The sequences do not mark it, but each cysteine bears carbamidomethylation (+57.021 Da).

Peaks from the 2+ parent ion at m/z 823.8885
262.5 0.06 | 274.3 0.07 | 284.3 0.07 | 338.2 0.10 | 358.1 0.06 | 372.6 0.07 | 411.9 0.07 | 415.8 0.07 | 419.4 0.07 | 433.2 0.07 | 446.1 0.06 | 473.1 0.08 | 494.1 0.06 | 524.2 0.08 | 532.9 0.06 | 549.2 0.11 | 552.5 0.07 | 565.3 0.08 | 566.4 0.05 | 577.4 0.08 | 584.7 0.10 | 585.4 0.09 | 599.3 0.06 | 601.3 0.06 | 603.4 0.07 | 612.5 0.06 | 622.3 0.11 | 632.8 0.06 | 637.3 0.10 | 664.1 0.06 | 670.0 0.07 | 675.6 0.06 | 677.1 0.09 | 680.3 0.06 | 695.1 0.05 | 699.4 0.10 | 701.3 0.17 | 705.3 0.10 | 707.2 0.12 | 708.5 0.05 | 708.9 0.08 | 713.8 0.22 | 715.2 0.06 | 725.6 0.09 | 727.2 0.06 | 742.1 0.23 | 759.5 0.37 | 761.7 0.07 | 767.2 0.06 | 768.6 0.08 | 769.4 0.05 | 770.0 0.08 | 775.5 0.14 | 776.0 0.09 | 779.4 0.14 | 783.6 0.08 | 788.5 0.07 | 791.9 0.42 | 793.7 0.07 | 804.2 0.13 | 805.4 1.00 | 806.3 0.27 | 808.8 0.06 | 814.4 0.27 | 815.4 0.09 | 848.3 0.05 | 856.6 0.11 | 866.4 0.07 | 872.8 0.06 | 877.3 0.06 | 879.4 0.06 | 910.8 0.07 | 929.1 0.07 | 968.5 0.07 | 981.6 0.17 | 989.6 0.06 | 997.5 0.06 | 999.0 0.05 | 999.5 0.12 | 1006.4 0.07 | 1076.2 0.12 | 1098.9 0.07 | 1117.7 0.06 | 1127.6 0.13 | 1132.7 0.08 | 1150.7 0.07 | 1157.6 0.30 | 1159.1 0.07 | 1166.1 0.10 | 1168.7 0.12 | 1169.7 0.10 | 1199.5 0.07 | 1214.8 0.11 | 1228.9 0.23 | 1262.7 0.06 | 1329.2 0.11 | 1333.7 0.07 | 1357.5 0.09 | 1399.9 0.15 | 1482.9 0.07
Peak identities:
- 433.2: y4
- 603.4: y6 +VA
- 775.5: y8 +TA
- 999.5: y10 +SH
- 1157.6: y12 +GT
- 1228.9: y13 +A
- 788.5: y16²⁺ +AM(+15.99)E
- 419.4: b4
- 1214.8: b13
- 1399.9: b15 +NA
- 981.6: y10-H2O
- 1482.9: b16-H2O
ID: AAM(+15.99)EAGTSHTAVANATK, probability 0.99
PTMs: oxidation on M3 | Elemental formula: C66H111N21O26S | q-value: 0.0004 | Source protein: HAD-like domain-containing protein (AB1Y20_014827, A0AB34JVD6) | Protein positions: 147-163 | Protein's organism: Prymnesium parvum

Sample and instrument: Origin (species): Prymnesium parvum. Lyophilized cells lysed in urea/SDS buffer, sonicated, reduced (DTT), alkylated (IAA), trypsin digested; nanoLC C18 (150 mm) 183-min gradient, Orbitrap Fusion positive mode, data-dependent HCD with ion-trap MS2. The protein sample was treated with trypsin for digestion. Fragmentation by CID; spectra measured on Orbitrap Fusion. MS2 resolution: low (0.5 m/z tolerance).